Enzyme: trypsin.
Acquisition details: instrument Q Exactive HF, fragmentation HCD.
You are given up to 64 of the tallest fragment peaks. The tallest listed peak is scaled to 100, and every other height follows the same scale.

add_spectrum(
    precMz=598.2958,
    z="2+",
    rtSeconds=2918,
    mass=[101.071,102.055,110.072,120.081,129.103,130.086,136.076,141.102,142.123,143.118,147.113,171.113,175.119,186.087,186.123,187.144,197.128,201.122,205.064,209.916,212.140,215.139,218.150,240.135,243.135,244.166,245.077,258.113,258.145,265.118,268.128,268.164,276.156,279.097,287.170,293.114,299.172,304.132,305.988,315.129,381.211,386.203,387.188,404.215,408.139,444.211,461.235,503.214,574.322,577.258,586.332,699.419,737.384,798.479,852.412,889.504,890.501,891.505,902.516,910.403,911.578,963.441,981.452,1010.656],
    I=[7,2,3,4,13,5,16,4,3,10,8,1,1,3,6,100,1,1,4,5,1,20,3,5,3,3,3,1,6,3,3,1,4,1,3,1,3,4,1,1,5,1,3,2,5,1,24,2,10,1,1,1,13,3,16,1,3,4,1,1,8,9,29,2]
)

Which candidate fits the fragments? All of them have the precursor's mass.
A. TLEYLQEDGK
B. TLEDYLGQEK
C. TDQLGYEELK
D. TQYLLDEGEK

Candidate B.

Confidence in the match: firm, 99%
Ion assignments:
Q immonium 101.071
E immonium 102.055
y1-H2O 129.103
y1-NH3 130.086
Y immonium 136.076
internal-LG-CO 143.118
y1 147.113
internal-LG 171.113
internal-GQ 186.087
a2 187.144
b2-H2O 197.128
b2 215.139
internal-LE 243.135
internal-ED 245.077
y2-H2O 258.145
y2 276.156
internal-DY 279.097
internal-LGQ 299.172
internal-GQE 315.129
y3-H2O 386.203
y3-NH3 387.188
y3 404.215
internal-EDY 408.139
y4-NH3 444.211
y4 461.235
y5 574.322
y6 737.384
y7 852.412
y8-H2O 963.441
y8 981.452